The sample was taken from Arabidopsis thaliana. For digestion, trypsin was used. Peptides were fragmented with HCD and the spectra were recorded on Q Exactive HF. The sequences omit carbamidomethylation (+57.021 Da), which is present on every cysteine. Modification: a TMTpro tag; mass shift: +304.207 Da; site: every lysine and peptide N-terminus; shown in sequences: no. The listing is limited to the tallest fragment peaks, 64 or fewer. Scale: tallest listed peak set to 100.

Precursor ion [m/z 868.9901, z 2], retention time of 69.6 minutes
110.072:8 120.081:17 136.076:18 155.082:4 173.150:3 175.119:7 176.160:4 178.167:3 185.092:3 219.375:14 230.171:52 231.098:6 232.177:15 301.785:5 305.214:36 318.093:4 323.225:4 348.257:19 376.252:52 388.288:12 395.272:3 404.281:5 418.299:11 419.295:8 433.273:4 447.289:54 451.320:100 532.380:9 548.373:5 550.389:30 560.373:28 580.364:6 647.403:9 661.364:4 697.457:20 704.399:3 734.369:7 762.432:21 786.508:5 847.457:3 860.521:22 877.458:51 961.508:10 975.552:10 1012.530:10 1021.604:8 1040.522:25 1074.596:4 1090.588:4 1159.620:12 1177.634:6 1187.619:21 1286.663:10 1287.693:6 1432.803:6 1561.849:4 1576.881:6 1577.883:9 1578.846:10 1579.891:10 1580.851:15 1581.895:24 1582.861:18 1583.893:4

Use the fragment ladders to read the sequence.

The precursor, m/z 868.9901 with charge state 2+, has neutral mass 1735.966 Da.

The y ladder begins at 19.018 (water plus a proton) and is read from the C-terminus:
y1 451.320: +432.302 = K(+304.21)
y2 550.389: +99.069 = V
y3 697.457: +147.068 = F
y4 860.521: +163.064 = Y
y5 975.552: +115.031 = D
Last y ion to MH+: 761.42 = a gap that this step does not resolve

b ladder (N-terminus first), start = proton (1.007):
b1 376.252: +375.245 = A with the terminal +304.21
b2 447.289: +71.037 = A
b3 560.373: +113.084 = L/I
b4 647.403: +87.030 = S
b5 762.432: +115.029 = D
b6 877.458: +115.026 = D
b7 1040.522: +163.064 = Y
b9 1286.663: +246.141 = a gap, perhaps F + V
From the last b ion to the whole peptide (MH+, less water): 432.30 = K(+304.21)

Match = AALSDDYFVK, mass (calc.) = 1735.964 Da. The steps do not tell L from I, so the letters chosen there are not shown by the ladders.

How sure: almost certain, 99%
Peak identities: 120.081: immonium F; 136.076: immonium Y; 305.214: whole tag; 318.093: internal-SDD; 348.257: a1; 376.252: b1; 419.295: a2; 447.289: b2; 451.320: y1; 532.380: a3; 550.389: y2; 560.373: b3; 647.403: b4; 697.457: y3; 762.432: b5; 860.521: y4; 877.458: b6; 975.552: y5; 1012.530: a7; 1040.522: b7; 1286.663: b9